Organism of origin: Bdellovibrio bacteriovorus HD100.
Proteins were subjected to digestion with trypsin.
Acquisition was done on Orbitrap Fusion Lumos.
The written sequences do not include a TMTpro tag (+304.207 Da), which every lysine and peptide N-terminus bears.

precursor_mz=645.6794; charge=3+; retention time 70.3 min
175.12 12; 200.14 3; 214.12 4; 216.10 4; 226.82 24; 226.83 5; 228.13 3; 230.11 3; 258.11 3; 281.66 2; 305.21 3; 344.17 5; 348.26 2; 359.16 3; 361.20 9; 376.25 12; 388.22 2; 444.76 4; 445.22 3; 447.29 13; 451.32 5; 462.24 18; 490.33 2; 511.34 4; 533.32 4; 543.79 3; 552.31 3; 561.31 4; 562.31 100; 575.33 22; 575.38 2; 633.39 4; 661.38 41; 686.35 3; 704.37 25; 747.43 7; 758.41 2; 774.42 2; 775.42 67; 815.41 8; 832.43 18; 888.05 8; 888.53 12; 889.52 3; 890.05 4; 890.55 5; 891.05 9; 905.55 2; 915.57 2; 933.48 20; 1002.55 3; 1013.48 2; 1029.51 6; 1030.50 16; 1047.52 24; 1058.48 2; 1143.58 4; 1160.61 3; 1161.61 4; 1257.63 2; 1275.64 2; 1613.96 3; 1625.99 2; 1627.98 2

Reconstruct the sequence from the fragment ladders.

The neutral mass of the precursor (m/z 645.6794, 3+) is 1934.016 Da.

Take water plus a proton (19.018) as the start and read the y series from the C-terminus:
y1 175.12: +156.10 = R
y2 361.20: +186.08 = W
y3 462.24: +101.04 = T
y4 575.33: +113.09 = L/I
y5 704.37: +129.04 = E
y6 832.43: +128.06 = Q
y7 933.48: +101.05 = T
y8 1047.52: +114.04 = N
y9 1160.61: +113.09 = L/I
From the final y ion to the whole peptide (MH+): 774.41 = an unassigned stretch

b series | from N-terminus | start H+ (1.007):
b1 376.25: +375.24 = A with the terminal +304.21
b2 447.29: +71.04 = A
b3 562.31: +115.02 = D
b4 661.38: +99.07 = V
b5 775.42: +114.04 = N
b7 1002.55: +227.13 = maybe A + R, or L/I + N, or Q + V; order not shown

Peptide: AADVNLNTQELTWR | calculated mass: 1934.018 Da. The steps do not tell L from I, so the letters chosen there are not shown by the ladders.

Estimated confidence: secure
Assigned peaks: 562.31 -> b3 | 775.42 -> b5 | 661.38 -> b4 | 704.37 -> y5 | 1047.52 -> y8 | 575.33 -> y4 | 933.48 -> y7 | 462.24 -> y3 | 832.43 -> y6 | 1030.50 -> y8-NH3 | 447.29 -> b2 | 376.25 -> b1 | 175.12 -> y1 | 361.20 -> y2 | 815.41 -> y6-NH3 | 747.43 -> a5 | 1029.51 -> y8-H2O | 344.17 -> y2-NH3 | 1143.58 -> y9-NH3 | 214.12 -> internal-VN | 633.39 -> a4 | 1161.61 -> y9 isotope | 216.10 -> internal-NT | 258.11 -> internal-QE | 200.14 -> internal-NL-CO | 230.11 -> internal-TQ | 445.22 -> y3-NH3 | 1160.61 -> y9 | 1002.55 -> b7 | 359.16 -> internal-TQE | 305.21 -> cleaved tag | 686.35 -> y5-H2O | 228.13 -> internal-NL | 348.26 -> a1